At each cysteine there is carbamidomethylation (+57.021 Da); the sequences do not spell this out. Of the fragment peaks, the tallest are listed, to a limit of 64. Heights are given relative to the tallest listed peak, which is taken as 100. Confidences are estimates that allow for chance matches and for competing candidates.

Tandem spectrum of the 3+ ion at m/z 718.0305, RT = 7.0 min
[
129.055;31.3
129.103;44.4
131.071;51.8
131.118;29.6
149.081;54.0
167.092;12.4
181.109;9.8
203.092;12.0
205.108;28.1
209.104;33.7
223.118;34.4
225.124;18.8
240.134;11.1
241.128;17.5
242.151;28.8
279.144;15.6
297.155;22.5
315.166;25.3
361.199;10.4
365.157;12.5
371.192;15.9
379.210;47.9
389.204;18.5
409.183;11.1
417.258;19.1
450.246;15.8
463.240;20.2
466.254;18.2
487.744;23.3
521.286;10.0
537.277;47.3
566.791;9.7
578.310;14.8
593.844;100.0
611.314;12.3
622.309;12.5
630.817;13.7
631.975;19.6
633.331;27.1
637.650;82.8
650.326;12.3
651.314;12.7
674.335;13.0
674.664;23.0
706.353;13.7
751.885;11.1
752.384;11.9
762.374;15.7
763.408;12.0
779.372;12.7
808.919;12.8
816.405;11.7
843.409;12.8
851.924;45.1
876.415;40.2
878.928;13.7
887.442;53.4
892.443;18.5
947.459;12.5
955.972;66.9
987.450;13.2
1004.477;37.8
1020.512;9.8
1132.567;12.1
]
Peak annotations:
* 129.10 = y1-H2O
* 225.12 = b2-NH3
* 242.15 = b2
* 361.20 = b3-H2O
* 371.19 = internal LEQ
* 379.21 = b3
* 409.18 = internal HAAE
* 417.26 = y3
* 450.25 = b4
* 521.29 = b5
* 566.79 = y9++
* 622.31 = y10-NH3++
* 630.82 = y10++
* 633.33 = y5
* 637.65 = y16+++
* 650.33 = b6
* 751.89 = y12++
* 752.38 = y12++ iso1
* 762.37 = y6
* 763.41 = b7
* 816.41 = y13++
* 843.41 = y14-NH3++
* 851.92 = y14++
* 876.42 = y7
* 878.93 = y15-NH3++
* 887.44 = y15++
* 947.46 = y16-NH3++
* 955.97 = y16++
* 987.45 = y8-NH3
* 1004.48 = y8
* 1020.51 = b9
* 1132.57 = y9
Interpretation: LQHAAELEQKQNESENRK (99%)
Molecular formula: C88H146N30O33
Theoretical neutral mass: 2151.0669 Da
Precursor mass error: +1.3 ppm
Cleavages seen: 13 of 17
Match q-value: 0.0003
Observed mass: 2151.070 Da
Stretches of unproven order: L1-Q2, S14-E15, N16-K18

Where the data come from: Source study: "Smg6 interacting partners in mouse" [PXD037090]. The sample was taken from Mus musculus. Experimental condition: material: testis lysate; treatment: immunoprecipitation with anti-SMG7. Digest: trypsin. Instrument used: LTQ Orbitrap Elite. Fragmentation used: HCD.